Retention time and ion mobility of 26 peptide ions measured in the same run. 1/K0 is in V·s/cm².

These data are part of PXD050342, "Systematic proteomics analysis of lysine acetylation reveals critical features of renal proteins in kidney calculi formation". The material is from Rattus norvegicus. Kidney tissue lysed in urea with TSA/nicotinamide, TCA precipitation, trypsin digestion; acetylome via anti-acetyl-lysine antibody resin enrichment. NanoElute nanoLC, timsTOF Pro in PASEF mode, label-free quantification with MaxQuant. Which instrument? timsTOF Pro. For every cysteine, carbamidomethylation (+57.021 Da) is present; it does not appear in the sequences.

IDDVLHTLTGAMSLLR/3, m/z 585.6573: 81.1 min, 1/K0 0.860
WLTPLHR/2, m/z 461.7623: 32.4 min, 1/K0 0.828
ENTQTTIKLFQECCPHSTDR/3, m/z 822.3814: 35.5 min, 1/K0 1.028
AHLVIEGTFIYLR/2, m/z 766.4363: 71.5 min, 1/K0 1.070
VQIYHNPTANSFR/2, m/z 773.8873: 26.6 min, 1/K0 1.062
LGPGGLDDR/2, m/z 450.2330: 19.6 min, 1/K0 0.823
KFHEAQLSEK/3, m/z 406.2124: 8.0 min, 1/K0 0.769
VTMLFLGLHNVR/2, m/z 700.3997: 64.7 min, 1/K0 1.068
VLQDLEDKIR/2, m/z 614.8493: 34.1 min, 1/K0 0.947
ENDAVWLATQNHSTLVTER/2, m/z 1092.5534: 49.5 min, 1/K0 1.252
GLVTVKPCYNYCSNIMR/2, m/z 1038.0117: 47.4 min, 1/K0 1.237
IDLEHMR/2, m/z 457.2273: 24.1 min, 1/K0 0.840
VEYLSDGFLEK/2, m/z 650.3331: 54.9 min, 1/K0 0.990
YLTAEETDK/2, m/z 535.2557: 12.1 min, 1/K0 0.892
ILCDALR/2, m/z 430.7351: 27.5 min, 1/K0 0.806
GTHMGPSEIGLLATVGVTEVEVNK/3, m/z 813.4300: 77.4 min, 1/K0 1.098
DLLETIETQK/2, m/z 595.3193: 56.0 min, 1/K0 0.922
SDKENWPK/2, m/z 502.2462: 8.9 min, 1/K0 0.845
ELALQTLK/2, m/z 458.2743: 38.8 min, 1/K0 0.827
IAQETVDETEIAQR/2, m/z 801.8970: 26.7 min, 1/K0 1.065
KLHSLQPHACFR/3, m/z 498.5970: 11.7 min, 1/K0 0.875
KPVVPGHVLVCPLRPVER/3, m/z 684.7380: 37.4 min, 1/K0 1.022
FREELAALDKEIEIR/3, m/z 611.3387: 55.0 min, 1/K0 0.951
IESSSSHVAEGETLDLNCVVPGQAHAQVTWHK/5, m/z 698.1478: 48.7 min, 1/K0 0.959
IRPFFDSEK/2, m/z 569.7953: 31.6 min, 1/K0 0.949
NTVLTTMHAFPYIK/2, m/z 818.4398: 61.2 min, 1/K0 1.133